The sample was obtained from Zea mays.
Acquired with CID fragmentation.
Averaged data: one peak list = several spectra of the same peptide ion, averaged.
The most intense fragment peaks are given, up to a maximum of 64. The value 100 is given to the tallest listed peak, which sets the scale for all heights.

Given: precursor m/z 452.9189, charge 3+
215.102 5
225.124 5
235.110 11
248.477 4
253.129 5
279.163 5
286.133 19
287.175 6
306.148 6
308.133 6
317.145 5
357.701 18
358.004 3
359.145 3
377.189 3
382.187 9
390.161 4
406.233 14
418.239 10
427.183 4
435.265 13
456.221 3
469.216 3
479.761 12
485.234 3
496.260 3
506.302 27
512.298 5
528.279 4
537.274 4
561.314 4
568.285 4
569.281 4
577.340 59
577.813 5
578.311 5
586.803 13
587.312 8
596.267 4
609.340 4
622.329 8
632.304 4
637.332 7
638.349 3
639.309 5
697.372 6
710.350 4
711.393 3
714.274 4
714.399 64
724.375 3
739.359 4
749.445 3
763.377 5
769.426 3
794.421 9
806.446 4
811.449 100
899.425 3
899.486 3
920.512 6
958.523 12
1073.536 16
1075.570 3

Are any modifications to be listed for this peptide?
The answer is no.

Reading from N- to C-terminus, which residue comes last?
It is arginine (R).

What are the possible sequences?
LAVDFPHAAFLR [very strong]

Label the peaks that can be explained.
811.449 -> y7; 714.399 -> y6; 577.340 -> y5; 506.302 -> y4; 286.133 -> int AVD; 357.701 -> y6++; 1073.536 -> y9; 406.233 -> y7++; 435.265 -> y3; 586.803 -> y10++; 958.523 -> y8; 479.761 -> y8++; 418.239 -> y3-NH3; 794.421 -> y7-NH3; 382.187 -> int FPH; 587.312 -> y10++ isotope; 622.329 -> y11++; 637.332 -> int PHAAFL; 306.148 -> int PHA; 697.372 -> y6-NH3; 578.311 -> y10-H2O++ isotope; 215.102 -> int VD; 577.813 -> y10-H2O++; 537.274 -> y9++; 528.279 -> b5-H2O; 377.189 -> int PHAA

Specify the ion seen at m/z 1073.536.
Peak m/z 1073.536 -> y9: the last 9 residues (DFPHAAFLR), charge 1+.

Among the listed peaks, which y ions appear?
y3, y4, y5, y6, y7, y8, y9, y10 and y11.